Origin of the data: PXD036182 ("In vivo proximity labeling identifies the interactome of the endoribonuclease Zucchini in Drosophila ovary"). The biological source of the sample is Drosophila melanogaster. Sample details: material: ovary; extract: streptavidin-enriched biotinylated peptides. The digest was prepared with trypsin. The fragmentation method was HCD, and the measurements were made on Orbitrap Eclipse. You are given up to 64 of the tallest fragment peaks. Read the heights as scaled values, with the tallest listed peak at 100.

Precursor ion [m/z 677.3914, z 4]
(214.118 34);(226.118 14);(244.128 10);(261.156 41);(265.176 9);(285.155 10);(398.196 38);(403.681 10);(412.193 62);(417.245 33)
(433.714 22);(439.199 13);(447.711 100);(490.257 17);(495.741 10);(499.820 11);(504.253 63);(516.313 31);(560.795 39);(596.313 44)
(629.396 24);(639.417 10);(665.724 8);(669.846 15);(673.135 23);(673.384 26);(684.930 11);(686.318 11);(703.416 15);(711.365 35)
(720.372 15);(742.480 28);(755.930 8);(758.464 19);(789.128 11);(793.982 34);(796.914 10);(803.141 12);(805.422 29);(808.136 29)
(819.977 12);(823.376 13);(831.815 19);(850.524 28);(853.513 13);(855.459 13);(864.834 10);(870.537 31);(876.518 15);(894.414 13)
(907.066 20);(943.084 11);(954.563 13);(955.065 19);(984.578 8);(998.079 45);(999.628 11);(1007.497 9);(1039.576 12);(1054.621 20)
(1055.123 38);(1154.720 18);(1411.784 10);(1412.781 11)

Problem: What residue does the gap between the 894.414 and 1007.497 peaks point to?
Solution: The observed gap, 113.083, agrees with the residue mass of leucine or isoleucine (L/I), 113.084.

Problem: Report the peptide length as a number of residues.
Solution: 25 residues long.

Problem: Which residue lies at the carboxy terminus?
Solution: Lysine, written K.

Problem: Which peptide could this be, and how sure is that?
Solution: NGQTREHALLAFTLGVKQLIVGVNK (prob. 99%)

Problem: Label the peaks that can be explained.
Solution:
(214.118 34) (internal VN);(226.118 14) (?);(244.128 10) (y2-NH3+);(261.156 41) (y2+);(265.176 9) (?);(285.155 10) (?);(398.196 38) (?);(403.681 10) (b7-NH3++);(412.193 62) (b7++);(417.245 33) (y4+)
(433.714 22) (?);(439.199 13) (b8-NH3++);(447.711 100) (b8++);(490.257 17) (?);(495.741 10) (b9-NH3++);(499.820 11) (y9++);(504.253 63) (b9++);(516.313 31) (y5+);(560.795 39) (b10++);(596.313 44) (b11++)
(629.396 24) (y6+);(639.417 10) (?);(665.724 8) (?);(669.846 15) (b12++);(673.135 23) (precursor-NH3++++);(673.384 26) (precursor-NH3++++ 13C);(684.930 11) (y13++);(686.318 11) (b6+);(703.416 15) (?);(711.365 35) (b13-H2O++)
(720.372 15) (b13++);(742.480 28) (y7+);(755.930 8) (?);(758.464 19) (y14++);(789.128 11) (?);(793.982 34) (y15++);(796.914 10) (b15-NH3++);(803.141 12) (y22+++);(805.422 29) (b15++);(808.136 29) (?)
(819.977 12) (?);(823.376 13) (b7+);(831.815 19) (?);(850.524 28) (y16++);(853.513 13) (y8-NH3+);(855.459 13) (?);(864.834 10) (y24+++);(870.537 31) (y8+);(876.518 15) (?);(894.414 13) (b8+)
(907.066 20) (y17++);(943.084 11) (?);(954.563 13) (?);(955.065 19) (?);(984.578 8) (?);(998.079 45) (?);(999.628 11) (?);(1007.497 9) (b9+);(1039.576 12) (b19++);(1054.621 20) (?)
(1055.123 38) (?);(1154.720 18) (y11+);(1411.784 10) (?);(1412.781 11) (?)

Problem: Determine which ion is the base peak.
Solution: m/z 447.711 corresponds to b8++, i.e. the first 8 residues (NGQTREHA), charge 2+.

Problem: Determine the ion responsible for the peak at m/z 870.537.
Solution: m/z 870.537 is assigned as y8+, that is, the last 8 residues (QLIVGVNK), charge 1+.

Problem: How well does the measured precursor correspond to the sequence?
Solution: The computed m/z is 677.3908; the error is therefore +0.9 ppm.

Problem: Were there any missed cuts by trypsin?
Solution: The count is 2, after R5 and K17.